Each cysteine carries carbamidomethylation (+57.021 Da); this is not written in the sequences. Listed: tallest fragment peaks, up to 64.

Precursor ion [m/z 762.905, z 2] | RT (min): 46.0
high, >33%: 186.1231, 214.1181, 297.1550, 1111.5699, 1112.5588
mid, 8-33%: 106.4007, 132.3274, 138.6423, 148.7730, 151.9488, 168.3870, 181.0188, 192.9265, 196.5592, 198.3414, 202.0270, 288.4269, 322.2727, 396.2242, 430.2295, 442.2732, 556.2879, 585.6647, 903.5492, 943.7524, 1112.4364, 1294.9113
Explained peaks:
y8: 1111.5699
y8^2+: 556.2879
b2: 214.1181
b4-H2O: 396.2242
a2: 186.1231
Proposed sequence: NVLSRHYTHLER
How sure: tentative, 60%
Could also be: none found

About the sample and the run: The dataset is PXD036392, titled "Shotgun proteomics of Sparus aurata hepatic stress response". Sample source (organism): Sparus aurata. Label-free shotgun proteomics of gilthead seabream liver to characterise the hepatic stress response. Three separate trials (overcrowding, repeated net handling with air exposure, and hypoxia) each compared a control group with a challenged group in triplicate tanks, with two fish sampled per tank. Sample details: material: liver; trial: net handling; time: 45 days. Enzyme: trypsin. Data were collected on Q Exactive.